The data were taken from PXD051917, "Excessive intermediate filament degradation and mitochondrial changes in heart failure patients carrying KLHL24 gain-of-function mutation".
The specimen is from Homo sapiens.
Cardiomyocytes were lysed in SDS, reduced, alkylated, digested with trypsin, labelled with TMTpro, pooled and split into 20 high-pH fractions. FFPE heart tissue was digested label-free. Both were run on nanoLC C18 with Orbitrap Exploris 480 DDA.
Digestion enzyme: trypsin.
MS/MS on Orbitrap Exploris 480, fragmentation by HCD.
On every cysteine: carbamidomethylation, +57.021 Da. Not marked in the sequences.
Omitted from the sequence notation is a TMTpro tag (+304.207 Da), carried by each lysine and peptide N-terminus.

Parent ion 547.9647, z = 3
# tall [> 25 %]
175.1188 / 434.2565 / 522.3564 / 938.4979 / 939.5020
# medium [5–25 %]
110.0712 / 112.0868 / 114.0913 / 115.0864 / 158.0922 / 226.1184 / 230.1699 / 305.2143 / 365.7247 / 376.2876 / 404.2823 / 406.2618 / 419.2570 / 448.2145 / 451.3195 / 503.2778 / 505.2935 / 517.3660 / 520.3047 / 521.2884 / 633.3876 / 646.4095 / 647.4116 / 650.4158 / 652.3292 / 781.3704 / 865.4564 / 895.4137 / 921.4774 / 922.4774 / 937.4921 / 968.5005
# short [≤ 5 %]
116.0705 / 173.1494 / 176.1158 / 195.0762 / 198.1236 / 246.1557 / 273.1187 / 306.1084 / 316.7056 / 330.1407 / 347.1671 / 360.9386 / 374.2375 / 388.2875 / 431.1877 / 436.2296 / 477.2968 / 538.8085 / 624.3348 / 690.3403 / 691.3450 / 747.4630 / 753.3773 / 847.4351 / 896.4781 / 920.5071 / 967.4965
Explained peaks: 451.3195 y1, 522.3564 y2, 650.4158 y3, 747.4630 y4, 374.2375 y4^2, 434.2565 b1, 521.2884 b2, 652.3292 b3, 781.3704 b4, 895.4137 b5, 633.3876 y3-NH3, 365.7247 y4-NH3^2, 503.2778 b2-H2O, 406.2618 a1, 624.3348 a3, 753.3773 a4, 305.2143 intact tag
Putative peptide: ESMENPQAK
Estimated confidence: very strong, 99%
Close rivals: none close
Mods: only the fixed ones
Calculated mass: 1640.8689 Da
Intensity explained: 30%
Protein: Calmodulin-regulated spectrin-associated protein 2 (CAMSAP2, Q08AD1)
Position in protein: 850-858
Organism: Homo sapiens
Neutral mass: 1640.872 Da
Another precursor seems to contribute: VLETGDR [z=2] - 175.1188 y1, 347.1671 y3, 448.2145 y4, 517.3660 b2, 646.4095 b3, 690.3403 y6